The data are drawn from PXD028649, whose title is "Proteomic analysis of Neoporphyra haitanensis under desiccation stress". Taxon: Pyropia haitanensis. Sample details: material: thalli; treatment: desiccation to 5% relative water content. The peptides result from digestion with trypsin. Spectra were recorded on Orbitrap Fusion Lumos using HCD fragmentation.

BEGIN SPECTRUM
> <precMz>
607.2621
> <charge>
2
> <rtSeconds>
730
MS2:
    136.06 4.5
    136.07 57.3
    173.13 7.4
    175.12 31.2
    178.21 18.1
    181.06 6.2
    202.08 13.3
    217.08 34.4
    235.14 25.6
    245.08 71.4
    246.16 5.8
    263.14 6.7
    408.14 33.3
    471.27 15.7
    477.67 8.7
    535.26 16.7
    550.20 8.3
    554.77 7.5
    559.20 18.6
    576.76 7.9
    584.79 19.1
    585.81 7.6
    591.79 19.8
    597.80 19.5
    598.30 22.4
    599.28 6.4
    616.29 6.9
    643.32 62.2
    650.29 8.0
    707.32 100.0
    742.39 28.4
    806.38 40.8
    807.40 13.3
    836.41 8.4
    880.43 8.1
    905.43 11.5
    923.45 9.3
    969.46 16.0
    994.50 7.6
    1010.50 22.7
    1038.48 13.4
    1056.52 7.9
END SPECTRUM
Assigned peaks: Y immonium (136.07) | y1+ (175.12) | a2+ (217.08) | int. YV-CO (235.14) | b2+ (245.08) | y2+ (246.16) | int. YV (263.14) | b3+ (408.14) | y5-CH4SO+ (471.27) | y5+ (535.26) | y7-CH4SO+ (643.32) | y6+ (650.29) | y7+ (707.32) | y8-CH4SO+ (742.39) | y8+ (806.38) | y9+ (969.46)
Suggested sequence: DEYVGDAAM[Oxidation]AR (confidence 0.99)
Modified residues: oxidation on M9; Error: +1.3 ppm; Share of listed intensity explained: 65%; Backbone bonds with an ion: 7 of 10